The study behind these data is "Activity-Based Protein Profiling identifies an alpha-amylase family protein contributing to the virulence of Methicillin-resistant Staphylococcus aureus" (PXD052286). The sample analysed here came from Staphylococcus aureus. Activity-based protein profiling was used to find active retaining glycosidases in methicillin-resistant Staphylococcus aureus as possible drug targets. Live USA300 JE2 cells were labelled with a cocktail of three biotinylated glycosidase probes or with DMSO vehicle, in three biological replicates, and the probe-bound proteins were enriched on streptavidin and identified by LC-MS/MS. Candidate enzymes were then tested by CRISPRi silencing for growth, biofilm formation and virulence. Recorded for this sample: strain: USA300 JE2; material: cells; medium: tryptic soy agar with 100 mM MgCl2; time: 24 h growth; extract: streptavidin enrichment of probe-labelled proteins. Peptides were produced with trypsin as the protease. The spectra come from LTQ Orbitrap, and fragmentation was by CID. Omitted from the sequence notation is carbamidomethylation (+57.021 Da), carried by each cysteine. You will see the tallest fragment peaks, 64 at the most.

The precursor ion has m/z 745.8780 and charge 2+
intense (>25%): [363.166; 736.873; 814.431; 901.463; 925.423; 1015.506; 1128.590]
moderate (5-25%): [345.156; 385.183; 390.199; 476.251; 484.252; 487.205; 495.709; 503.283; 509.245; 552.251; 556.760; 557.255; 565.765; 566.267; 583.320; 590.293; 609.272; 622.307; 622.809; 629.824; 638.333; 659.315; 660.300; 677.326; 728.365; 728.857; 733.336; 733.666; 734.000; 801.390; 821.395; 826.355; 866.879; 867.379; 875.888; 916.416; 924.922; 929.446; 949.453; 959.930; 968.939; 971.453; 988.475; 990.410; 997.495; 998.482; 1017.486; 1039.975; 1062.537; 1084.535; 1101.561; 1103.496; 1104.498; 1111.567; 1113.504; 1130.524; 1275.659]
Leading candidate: NTFINSPDVLNEK, confident, 99%
Modifications: none
Matched intensity: 55%
Cleavages seen: 7 of 12
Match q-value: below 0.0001
From protein: Methylenetetrahydrofolate--tRNA-(uracil-5-)-methyltransferase TrmFO (trmFO, P64234)
Position in protein: 312-324
Stretches of unproven order: N1-T2, P7-V9, N11-K13
Peak annotations: b3-H2O 345.156; b3 363.166; y3 390.199; b4 476.251; y4 503.283; b5 590.293; y11-NH3++ 629.824; y11++ 638.333; b6-H2O 659.315; b6-NH3 660.300; b6 677.326; p-H2O++ 736.873; y7 814.431; y8 901.463; b9-NH3 971.453; b9 988.475; y9-H2O 997.495; y9-NH3 998.482; y9 1015.506; b10-NH3 1084.535; b10 1101.561; y10-NH3 1111.567; y10 1128.590; y11 1275.659